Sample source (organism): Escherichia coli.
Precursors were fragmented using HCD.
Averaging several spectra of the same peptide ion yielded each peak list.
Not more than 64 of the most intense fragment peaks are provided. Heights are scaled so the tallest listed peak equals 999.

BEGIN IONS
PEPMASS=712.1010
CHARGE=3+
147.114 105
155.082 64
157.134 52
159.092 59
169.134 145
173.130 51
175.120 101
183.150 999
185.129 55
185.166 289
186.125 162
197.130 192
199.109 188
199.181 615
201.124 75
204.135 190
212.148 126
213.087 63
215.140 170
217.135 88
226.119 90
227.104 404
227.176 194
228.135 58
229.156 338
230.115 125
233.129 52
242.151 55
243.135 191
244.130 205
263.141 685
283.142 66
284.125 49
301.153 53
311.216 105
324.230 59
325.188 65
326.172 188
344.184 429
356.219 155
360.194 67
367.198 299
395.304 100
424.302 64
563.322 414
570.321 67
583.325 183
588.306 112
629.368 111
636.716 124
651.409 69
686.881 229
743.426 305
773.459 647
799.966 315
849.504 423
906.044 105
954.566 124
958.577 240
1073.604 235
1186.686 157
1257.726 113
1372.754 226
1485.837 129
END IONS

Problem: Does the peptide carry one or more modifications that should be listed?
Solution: Yes. Modification entry: deamidation on N8.

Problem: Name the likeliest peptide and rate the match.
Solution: {"LIPLVILN[Deamidated]ALDGKPLPVYGK": "99%"}

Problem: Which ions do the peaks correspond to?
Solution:
y1: 147.114
AL-CO internal: 157.134
PV-CO internal: 169.134
AL internal: 185.129
y2-H2O: 186.125
PV internal: 197.130
a2: 199.181
y2: 204.135
b2: 227.176
VY internal: 263.141
DGK internal: 301.153
b3: 324.230
PVY internal: 360.194
y3: 367.198
y5: 563.322
y12(2+): 629.368
y18(3+): 636.716
PLVILN[Deamidated] internal: 651.409
y13(2+): 686.881
y14(2+): 743.426
y7: 773.459
y15(2+): 799.966
y16(2+): 849.504
y17(2+): 906.044
y18(2+): 954.566
y9: 958.577
y10: 1073.604
y11: 1186.686
y12: 1257.726
y13: 1372.754
y14: 1485.837